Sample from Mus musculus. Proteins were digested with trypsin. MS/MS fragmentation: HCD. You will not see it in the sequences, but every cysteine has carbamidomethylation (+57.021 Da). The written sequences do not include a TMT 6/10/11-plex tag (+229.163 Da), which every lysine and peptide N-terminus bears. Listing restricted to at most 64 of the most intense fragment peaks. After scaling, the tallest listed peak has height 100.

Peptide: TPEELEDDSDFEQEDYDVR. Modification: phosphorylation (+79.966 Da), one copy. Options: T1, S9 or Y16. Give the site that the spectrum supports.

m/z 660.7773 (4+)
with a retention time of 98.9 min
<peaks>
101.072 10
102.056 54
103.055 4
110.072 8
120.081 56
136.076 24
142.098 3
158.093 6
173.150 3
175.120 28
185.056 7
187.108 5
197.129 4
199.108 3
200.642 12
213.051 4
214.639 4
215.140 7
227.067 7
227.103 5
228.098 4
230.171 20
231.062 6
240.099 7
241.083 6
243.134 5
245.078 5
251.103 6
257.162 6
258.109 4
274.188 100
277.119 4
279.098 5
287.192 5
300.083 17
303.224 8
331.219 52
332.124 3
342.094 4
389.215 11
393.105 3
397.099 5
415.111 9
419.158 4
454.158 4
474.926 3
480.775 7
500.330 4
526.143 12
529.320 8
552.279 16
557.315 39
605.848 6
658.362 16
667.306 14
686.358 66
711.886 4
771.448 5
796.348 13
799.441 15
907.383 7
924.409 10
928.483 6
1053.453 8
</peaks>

The answer is S9, corresponding to TPEELEDDS(ph)DFEQEDYDVR. The site that agrees with y4 at 552.279, y5 at 667.306 and y6 at 796.348 is S9 and not Y16. It is S9, and not T1, that fits b1 at 331.219, b3 at 557.315 and b4 at 686.358.

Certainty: secure
Assignments: 101.072: immonium Q, 102.056: immonium E, 120.081: immonium F, 136.076: immonium Y, 158.093: y1-NH3, 175.120: y1, 199.108: int PE-CO, 215.140: int EL-CO, 227.067: int ED-H2O, 227.103: int PE, 230.171: cleaved tag, 231.062: int DD, 240.099: int EQ-H2O, 243.134: int EL, 245.078: int ED, 251.103: int DY-CO, 257.162: y2-NH3, 258.109: int EQ, 274.188: y2, 277.119: int FE, 279.098: int DY, 303.224: a1, 331.219: b1, 389.215: y3, 529.320: a3, 552.279: y4, 557.315: b3, 658.362: a4, 667.306: y5, 686.358: b4, 771.448: a5, 796.348: y6, 799.441: b5, 907.383: y7-NH3, 924.409: y7, 928.483: b6, 1053.453: y8